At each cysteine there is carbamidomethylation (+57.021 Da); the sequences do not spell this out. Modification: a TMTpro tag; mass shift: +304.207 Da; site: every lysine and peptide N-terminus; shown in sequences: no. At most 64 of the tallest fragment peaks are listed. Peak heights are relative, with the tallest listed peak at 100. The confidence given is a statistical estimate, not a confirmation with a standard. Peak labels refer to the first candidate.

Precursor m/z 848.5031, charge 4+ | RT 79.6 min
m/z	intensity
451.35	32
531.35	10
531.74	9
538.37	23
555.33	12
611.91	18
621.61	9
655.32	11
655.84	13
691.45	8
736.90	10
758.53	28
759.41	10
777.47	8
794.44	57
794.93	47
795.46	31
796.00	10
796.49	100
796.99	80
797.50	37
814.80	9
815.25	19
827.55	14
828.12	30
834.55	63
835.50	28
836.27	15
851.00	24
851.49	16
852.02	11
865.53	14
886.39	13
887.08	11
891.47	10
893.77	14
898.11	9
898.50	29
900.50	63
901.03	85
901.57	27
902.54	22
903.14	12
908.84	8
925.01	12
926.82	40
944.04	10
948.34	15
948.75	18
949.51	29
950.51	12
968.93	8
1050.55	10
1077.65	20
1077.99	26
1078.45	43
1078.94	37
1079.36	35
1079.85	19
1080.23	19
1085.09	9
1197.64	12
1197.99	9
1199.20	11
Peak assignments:
* 451.35 = y1
* 621.61 = y3
* 777.47 = y5
* 834.55 = y6
* 949.51 = y7
* 796.49 = y10 2+
* 1085.09 = y15 2+
* 555.33 = b4 2+
* 611.91 = b5 2+
* 736.90 = b7 2+
* 794.44 = b8 2+
* 851.00 = b9 2+
* 900.50 = b10 2+
* 891.47 = b16 3+ or b10-H2O 2+
* 835.50 = y6 iso1
* 950.51 = y7 iso1
Likeliest peptide: EKENLSYDLVPLKN[Deamidated]GGVGIK
Probability: 95%
Error: -2.5 ppm; Intensity explained: 32%; Cleavages seen: 11 of 19; Protein match: Heat shock protein 105 kDa (HSPH1, Q92598); Position in protein: 83-102; Species: Homo sapiens; Observed mass: 3389.983 Da; Order taken from the database: E1-N4, S6-Y7, P11-K13, G16-V17, G18-I19

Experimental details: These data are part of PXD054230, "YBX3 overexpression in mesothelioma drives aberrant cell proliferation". Sampled organism(s): Homo sapiens. Protease used: trypsin. MS2 spectra: CID, acquired on Orbitrap Fusion Lumos. The fragment scans are low resolution (about ±0.5 m/z).